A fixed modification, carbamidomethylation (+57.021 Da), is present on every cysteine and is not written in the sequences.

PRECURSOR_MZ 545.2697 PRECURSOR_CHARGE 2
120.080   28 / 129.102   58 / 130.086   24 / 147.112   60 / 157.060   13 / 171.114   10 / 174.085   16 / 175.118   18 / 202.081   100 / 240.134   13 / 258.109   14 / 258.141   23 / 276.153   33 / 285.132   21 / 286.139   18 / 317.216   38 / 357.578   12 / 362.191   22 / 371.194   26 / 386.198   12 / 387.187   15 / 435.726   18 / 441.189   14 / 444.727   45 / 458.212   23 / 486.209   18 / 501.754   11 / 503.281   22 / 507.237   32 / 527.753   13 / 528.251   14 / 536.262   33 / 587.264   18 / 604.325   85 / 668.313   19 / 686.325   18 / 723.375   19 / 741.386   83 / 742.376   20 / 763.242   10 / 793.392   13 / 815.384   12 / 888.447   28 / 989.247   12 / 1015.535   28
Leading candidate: SNFHTVQEK
Match probability: 99%
Modifications: none
Chemical formula: C47H72N14O16
Mass error: -0.2 ppm
Explained intensity: 75%
Bond coverage: 8 of 8
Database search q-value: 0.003
Taxon: Caenorhabditis elegans
Cleavage: one end was not made by the enzyme
Order not shown by the fragments: none
Peak assignments:
* 120.080 = imm(F)
* 129.102 = y1-H2O
* 130.086 = y1-NH3
* 147.112 = y1
* 174.085 = a2
* 202.081 = b2
* 258.109 = internal-QE
* 258.141 = y2-H2O
* 276.153 = y2
* 285.132 = b5-H2O 2+
* 362.191 = y6-H2O 2+
* 371.194 = y6 2+
* 386.198 = y3-H2O
* 387.187 = y3-NH3
* 435.726 = y7-H2O 2+
* 444.727 = y7 2+
* 458.212 = a4
* 486.209 = b4
* 501.754 = y8 2+
* 503.281 = y4
* 536.262 = p-H2O 2+
* 587.264 = b5
* 604.325 = y5
* 668.313 = b6-H2O
* 686.325 = b6
* 723.375 = y6-H2O
* 741.386 = y6
* 888.447 = y7

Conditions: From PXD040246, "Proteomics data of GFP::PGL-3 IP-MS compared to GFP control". The sample derives from Caenorhabditis elegans. Recorded for this sample: material: embryos; treatment: heat stress (26 °C); extract: GFP-Trap immunoprecipitation. Proteins were proteolysed with trypsin. Recorded with HCD fragmentation (instrument: Orbitrap Exploris 480).